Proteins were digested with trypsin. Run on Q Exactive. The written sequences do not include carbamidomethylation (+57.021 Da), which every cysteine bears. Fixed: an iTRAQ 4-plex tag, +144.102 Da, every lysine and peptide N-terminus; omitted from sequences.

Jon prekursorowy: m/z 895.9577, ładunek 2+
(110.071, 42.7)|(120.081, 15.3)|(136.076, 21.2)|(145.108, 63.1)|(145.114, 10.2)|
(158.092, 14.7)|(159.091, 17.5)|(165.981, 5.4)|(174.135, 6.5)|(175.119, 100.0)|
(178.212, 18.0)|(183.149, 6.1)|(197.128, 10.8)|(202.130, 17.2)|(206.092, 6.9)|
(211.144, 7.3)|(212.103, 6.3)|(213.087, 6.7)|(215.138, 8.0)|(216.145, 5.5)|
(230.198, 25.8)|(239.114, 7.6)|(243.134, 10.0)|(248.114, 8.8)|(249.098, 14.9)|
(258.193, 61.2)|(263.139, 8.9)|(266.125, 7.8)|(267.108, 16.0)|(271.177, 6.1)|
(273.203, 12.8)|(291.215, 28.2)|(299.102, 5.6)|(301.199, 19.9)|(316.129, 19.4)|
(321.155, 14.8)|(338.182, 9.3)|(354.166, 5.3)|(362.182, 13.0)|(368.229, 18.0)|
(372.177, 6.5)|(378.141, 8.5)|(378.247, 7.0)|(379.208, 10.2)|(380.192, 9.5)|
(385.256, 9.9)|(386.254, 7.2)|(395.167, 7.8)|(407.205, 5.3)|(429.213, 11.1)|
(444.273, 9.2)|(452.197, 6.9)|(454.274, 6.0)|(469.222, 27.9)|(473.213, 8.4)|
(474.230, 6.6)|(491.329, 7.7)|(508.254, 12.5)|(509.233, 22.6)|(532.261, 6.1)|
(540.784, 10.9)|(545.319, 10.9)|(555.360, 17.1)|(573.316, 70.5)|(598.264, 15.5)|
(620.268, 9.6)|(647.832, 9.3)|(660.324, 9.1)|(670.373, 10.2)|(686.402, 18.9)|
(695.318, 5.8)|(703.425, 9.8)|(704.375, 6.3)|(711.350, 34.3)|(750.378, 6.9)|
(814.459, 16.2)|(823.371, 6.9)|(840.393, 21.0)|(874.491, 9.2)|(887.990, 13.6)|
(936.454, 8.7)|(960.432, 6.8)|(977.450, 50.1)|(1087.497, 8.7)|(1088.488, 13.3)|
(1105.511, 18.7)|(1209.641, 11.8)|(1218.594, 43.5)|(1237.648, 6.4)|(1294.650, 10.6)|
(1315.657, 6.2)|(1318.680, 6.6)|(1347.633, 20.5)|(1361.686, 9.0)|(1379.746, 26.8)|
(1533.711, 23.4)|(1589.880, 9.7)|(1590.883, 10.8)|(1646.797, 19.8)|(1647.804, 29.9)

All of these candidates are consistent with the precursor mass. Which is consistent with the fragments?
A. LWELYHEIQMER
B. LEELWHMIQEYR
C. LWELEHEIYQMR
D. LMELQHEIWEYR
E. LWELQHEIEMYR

E fits best.

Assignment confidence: 0.99
Annotation: 175.119 y_1 +R; 338.182 y_2 +Y; 469.222 y_3 +M; 598.264 y_4 +E; 711.350 y_5 +I; 840.393 y_6 +E; 977.450 y_7 +H; 1105.511 y_8 +Q; 1218.594 y_9 +L; 1347.633 y_10 +E; 1533.711 y_11 +W; 258.193 b_1 +L; 444.273 b_2 +W; 573.316 b_3 +E; 686.402 b_4 +L; 814.459 b_5 +Q; 540.784 b_7^2+ +HE; 158.092 y_1-17; 321.155 y_2-17; 452.197 y_3-17; 823.371 y_6-17; 960.432 y_7-17; 1087.497 y_8-18; 1088.488 y_8-17; 230.198 a_1; 545.319 a_3; 215.138 internal EL-28; 239.114 internal HE-28; 243.134 internal EL; 249.098 internal HE-18; 266.125 internal QH; 267.108 internal HE; 316.129 internal WE; 354.166 internal EIE-18; 362.182 internal HEI-18; 372.177 internal EIE; 379.208 internal LQH; 380.192 internal HEI; 395.167 internal QHE; 429.213 internal WEL; 508.254 internal ELQH; 509.233 internal HEIE; 110.071 H immonium; 136.076 Y immonium; 159.091 W immonium; 145.108 whole tag